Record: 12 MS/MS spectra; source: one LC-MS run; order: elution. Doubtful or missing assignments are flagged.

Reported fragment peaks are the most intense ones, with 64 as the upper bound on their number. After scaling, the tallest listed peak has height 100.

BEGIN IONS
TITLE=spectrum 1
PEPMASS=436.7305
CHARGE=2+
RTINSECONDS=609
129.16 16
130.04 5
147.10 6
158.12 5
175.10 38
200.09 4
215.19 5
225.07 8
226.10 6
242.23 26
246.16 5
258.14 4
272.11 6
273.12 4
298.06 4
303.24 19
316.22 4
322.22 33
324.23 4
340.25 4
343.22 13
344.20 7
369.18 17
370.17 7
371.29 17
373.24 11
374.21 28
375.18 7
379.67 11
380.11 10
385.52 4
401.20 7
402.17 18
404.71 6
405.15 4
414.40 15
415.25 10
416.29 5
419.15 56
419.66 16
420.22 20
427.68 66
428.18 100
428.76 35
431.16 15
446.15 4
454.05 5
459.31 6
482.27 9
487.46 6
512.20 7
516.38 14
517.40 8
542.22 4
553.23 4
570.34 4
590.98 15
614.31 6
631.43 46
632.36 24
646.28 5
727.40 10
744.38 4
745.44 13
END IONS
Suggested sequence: QLEAQQR
Confidence: 85%
Order not shown by the fragments: none
Fragment assignments:
mz,ion
428.18,parent-H2O++
631.43,y5+
175.10,y1+
242.23,b2+
632.36,y5+ iso1
303.24,y2+
371.29,b3+
431.16,y3+
343.22,a3+
727.40,y6-NH3+
614.31,y5-NH3+
158.12,y1-NH3+
744.38,y6+
553.23,b5-NH3+
316.22,y5++
570.34,b5+

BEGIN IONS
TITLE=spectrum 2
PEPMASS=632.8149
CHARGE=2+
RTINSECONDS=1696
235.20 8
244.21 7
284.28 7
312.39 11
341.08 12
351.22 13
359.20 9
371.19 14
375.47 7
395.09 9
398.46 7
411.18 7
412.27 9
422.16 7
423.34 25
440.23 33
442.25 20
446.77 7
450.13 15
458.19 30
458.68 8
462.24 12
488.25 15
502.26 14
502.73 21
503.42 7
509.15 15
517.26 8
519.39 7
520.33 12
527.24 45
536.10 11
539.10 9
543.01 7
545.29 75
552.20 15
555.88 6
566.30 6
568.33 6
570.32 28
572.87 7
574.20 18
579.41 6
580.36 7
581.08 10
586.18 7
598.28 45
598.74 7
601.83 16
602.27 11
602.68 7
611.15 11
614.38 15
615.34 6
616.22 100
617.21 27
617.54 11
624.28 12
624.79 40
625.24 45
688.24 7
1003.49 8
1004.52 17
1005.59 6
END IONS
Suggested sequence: not identified

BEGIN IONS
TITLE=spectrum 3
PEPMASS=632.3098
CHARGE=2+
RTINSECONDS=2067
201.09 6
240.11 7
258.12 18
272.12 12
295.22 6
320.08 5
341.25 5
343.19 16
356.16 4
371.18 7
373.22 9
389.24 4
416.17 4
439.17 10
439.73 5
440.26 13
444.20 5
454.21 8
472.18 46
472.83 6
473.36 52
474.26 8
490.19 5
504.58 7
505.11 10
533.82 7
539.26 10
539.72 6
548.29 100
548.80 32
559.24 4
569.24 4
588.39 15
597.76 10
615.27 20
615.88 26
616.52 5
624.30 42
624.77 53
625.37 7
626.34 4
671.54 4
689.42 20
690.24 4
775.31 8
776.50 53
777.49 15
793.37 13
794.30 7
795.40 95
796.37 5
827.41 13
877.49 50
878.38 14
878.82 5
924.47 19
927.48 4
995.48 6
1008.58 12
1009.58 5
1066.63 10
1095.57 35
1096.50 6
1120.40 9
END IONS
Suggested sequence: no peptide assigned

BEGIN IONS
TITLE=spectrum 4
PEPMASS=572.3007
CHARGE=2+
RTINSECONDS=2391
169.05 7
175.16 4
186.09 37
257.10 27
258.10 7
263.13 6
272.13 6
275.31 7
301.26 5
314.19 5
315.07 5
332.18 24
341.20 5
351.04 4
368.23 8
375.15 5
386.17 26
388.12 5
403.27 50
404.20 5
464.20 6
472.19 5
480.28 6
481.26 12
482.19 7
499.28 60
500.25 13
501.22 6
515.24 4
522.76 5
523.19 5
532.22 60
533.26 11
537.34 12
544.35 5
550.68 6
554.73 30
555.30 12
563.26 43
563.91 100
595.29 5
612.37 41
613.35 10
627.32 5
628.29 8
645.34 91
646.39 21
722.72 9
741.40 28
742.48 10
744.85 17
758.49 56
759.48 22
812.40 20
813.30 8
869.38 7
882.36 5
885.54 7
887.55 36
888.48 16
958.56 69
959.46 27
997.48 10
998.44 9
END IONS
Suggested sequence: GQAEILEAGQK
Confidence: 99%
Order not shown by the fragments: G1-Q2
Fragment assignments:
mz,ion
645.34,y6+
958.56,y9+
499.28,b5+
532.22,y5+
758.49,y7+
403.27,y4+
563.26,parent-H2O++
612.37,b6+
186.09,b2+
887.55,y8+
741.40,b7+
959.46,y9+ iso1
257.10,b3+
386.17,b4+
332.18,y3+
759.48,y7+ iso1
646.39,y6+ iso1
812.40,b8+
888.48,y8+ iso1
500.25,b5+ iso1
481.26,b5-H2O+
533.26,y5+ iso1
742.48,b7+ iso1
613.35,b6+ iso1
997.48,b10+
628.29,y6-NH3+
368.23,b4-H2O+
813.30,b8+ iso1
869.38,b9+
169.05,b2-NH3+
275.31,y2+
627.32,y6-H2O+
404.20,y4+ iso1
595.29,b6-NH3+
515.24,y5-NH3+

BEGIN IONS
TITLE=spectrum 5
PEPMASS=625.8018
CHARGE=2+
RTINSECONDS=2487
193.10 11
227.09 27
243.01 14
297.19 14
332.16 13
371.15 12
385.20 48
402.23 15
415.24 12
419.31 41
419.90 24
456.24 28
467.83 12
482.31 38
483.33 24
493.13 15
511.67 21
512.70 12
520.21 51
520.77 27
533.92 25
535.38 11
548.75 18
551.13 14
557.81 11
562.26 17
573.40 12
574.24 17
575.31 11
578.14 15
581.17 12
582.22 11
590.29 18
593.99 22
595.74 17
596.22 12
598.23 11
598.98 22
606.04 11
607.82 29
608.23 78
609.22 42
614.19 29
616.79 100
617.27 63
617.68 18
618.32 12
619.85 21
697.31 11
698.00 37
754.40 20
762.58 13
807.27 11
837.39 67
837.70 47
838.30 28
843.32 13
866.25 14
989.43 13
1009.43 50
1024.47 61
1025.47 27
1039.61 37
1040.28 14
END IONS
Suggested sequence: no confident match

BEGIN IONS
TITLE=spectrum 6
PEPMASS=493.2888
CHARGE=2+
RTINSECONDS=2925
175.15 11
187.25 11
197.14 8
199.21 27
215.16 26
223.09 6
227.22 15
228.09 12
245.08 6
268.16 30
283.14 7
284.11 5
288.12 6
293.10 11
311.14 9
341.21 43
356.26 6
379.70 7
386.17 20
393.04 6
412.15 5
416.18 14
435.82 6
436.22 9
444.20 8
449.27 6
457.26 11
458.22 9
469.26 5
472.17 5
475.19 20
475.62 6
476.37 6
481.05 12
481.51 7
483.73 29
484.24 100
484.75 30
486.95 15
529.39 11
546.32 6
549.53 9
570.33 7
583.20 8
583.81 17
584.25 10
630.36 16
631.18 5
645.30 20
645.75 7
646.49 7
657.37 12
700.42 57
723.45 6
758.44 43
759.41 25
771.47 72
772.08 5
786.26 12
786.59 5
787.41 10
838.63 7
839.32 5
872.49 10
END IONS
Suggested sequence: LNQTLQLR
Confidence: 95%
Order not shown by the fragments: none
Fragment assignments:
mz,ion
484.24,parent-H2O++
758.44,y6+
759.41,y6+ iso1
630.36,y5+
416.18,y3+
228.09,b2+
457.26,b4+
175.15,y1+
529.39,y4+
872.49,y7+
570.33,b5+
379.70,y6++
356.26,b3+
288.12,y2+
631.18,y5+ iso1

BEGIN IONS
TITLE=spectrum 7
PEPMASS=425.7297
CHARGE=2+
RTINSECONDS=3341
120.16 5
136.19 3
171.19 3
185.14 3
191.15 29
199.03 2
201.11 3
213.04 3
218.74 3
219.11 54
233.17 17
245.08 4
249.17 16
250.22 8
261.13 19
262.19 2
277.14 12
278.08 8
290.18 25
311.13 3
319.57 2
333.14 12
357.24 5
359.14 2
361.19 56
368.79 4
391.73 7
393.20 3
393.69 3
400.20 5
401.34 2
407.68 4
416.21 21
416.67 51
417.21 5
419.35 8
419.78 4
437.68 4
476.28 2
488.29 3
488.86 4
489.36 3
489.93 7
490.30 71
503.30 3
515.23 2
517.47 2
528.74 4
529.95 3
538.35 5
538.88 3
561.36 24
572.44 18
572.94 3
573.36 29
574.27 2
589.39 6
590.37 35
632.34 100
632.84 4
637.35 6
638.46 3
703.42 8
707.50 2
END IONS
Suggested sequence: FAAAPAFR
Confidence: 85%
Order not shown by the fragments: A6-R8
Fragment assignments:
mz,ion
632.34,y6+
490.30,y4+
361.19,b4+
219.11,b2+
416.67,parent-H2O++
191.15,a2+
290.18,b3+
561.36,y5+
703.42,y7+
201.11,b2-H2O+
393.20,y3+

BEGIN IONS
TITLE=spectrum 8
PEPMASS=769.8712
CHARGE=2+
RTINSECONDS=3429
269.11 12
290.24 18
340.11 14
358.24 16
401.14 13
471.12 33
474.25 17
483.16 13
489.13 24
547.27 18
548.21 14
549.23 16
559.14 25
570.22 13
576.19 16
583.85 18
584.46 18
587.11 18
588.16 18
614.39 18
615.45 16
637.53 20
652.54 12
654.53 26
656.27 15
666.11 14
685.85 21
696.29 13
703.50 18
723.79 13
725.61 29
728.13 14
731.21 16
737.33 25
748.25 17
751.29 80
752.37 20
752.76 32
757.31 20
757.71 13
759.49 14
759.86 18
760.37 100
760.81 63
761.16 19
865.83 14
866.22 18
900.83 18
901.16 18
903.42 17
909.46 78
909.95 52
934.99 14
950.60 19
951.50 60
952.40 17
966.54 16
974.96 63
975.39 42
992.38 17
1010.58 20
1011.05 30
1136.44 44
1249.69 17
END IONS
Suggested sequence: none found

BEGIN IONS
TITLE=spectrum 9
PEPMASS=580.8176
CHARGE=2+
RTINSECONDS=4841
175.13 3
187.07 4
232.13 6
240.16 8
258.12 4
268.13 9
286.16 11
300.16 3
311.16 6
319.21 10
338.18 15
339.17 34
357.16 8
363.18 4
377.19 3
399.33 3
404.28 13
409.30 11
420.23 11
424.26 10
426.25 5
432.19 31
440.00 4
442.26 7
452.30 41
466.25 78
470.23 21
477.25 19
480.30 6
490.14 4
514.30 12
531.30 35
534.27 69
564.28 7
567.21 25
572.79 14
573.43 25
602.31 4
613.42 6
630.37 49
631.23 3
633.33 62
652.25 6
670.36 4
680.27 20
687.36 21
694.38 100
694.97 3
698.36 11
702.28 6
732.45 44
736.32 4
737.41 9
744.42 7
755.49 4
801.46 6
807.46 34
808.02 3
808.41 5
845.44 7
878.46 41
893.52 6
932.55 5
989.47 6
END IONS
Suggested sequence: unidentified

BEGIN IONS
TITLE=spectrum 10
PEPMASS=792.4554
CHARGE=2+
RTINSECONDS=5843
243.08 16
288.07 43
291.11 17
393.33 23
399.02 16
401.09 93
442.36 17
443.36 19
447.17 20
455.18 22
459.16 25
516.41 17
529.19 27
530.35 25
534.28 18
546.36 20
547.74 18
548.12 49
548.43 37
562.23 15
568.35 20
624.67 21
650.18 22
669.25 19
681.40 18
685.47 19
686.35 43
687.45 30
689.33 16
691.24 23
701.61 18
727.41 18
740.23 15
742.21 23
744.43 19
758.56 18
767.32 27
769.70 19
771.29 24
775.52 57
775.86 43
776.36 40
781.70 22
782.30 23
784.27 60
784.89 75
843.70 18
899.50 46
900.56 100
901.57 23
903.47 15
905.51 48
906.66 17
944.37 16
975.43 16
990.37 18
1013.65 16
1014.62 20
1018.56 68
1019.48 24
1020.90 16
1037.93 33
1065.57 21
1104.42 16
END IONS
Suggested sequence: no confident match

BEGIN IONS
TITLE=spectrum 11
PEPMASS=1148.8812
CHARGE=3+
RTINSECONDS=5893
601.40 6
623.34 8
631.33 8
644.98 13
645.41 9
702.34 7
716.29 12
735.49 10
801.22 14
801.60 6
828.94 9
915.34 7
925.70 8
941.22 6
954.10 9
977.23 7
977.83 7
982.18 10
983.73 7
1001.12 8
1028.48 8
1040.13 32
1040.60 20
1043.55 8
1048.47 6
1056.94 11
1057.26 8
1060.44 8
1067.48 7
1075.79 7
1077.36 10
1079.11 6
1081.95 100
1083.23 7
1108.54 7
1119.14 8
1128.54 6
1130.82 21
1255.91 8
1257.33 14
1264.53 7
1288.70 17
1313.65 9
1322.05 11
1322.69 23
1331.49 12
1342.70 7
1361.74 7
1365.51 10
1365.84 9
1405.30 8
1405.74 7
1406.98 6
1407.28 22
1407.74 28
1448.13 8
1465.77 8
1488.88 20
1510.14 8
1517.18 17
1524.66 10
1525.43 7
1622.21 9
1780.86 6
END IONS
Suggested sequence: no peptide assigned

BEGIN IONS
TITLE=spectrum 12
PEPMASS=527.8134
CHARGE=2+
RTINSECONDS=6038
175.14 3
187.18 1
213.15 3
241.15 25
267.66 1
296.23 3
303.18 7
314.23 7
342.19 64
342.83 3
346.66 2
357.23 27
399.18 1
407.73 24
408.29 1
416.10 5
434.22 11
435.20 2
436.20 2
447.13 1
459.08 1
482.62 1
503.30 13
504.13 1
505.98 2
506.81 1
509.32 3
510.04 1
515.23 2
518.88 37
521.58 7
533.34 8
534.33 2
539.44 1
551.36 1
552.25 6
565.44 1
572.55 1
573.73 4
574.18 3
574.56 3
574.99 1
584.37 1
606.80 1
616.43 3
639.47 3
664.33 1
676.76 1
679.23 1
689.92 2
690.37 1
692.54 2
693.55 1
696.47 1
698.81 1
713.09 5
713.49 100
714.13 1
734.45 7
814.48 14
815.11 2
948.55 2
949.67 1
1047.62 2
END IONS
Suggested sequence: none found

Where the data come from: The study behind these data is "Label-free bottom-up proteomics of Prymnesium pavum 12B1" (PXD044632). Origin (species): Prymnesium parvum. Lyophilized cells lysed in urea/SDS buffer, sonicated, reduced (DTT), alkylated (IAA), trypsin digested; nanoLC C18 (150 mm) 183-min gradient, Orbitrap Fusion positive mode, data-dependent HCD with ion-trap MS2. The sample: strain: 12B1; material: lyophilized cell pellet; extract: tryptic peptides (urea/SDS lysate). The proteins underwent trypsin digestion. The fragmentation method was CID, and the measurements were made on Orbitrap Fusion. Fragments were measured at unit resolution, so match them within 0.5 m/z.